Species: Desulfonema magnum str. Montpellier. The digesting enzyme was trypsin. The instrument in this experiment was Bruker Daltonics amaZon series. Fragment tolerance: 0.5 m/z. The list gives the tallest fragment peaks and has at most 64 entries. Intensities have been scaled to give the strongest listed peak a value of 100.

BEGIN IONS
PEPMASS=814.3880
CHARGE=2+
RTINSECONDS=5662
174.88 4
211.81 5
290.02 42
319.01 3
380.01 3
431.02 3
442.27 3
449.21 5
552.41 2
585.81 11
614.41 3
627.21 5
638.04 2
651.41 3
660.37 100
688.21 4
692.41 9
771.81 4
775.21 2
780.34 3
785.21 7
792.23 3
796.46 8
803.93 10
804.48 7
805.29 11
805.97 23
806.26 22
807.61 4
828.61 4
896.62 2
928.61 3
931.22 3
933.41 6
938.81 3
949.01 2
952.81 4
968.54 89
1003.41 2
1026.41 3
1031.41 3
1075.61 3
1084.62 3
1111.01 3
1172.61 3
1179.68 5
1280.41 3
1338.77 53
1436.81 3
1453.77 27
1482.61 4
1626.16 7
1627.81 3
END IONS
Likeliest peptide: RYEQYLDALADDR
Confidence: fairly high
Molecular formula: C70H106N20O25 | Error: -1.4 ppm | Explained intensity: 65% | Bond coverage: 4 of 12 | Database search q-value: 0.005 | Source protein: Acetyl-CoA acetyltransferase (dnm_074420, A0A975GRY0) | Protein's organism: Desulfonema magnum | Neutral mass: 1626.761 Da
Peaks accounted for: 290.02 [y2], 449.21 [b3], 660.37 [y6], 805.29 [p-H2O++], 806.26 [p-NH3++], 968.54 [b7], 1179.68 [y10], 1338.77 [b11], 1436.81 [b12-NH3], 1453.77 [b12]